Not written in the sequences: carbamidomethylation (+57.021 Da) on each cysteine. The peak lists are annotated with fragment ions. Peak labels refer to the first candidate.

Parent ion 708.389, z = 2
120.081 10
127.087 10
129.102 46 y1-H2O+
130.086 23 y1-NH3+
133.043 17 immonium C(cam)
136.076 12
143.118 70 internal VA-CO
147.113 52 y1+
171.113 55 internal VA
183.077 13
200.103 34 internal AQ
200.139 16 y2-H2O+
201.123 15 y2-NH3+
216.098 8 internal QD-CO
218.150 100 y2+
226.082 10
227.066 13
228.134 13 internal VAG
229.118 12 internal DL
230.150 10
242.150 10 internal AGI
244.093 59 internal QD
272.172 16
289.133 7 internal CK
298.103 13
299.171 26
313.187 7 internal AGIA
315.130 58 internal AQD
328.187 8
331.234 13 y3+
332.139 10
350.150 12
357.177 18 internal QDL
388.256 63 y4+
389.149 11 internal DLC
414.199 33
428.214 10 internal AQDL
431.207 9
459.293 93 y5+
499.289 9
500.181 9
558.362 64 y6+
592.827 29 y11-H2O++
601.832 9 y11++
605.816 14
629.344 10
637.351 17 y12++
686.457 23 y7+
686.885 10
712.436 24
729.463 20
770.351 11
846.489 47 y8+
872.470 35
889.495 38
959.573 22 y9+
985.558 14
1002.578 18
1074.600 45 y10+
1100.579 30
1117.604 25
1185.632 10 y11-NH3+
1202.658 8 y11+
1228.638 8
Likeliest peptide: [Carbamyl]-VAQDLCKVAGIAK
ID confidence: 0.80
Other contenders: VAQDLCK[Carbamyl]VAGIAK (prob. 0.20)
Protein's organism: Homo sapiens

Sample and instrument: Taxonomy: Homo sapiens. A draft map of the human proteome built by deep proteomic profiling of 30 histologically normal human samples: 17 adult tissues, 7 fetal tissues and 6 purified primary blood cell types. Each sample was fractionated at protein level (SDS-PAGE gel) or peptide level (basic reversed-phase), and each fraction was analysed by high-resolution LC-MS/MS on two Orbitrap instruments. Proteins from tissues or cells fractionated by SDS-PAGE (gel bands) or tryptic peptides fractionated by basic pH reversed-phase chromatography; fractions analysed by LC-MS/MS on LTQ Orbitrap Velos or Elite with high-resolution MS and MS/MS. The sample: clinical group: histologically normal; time: adult; material: adrenal gland; extract: SDS-PAGE gel protein fractionation; method: gel fractionation, LTQ Orbitrap Velos; fraction: 15. Digestion was done with trypsin. Which fragmentation method? HCD.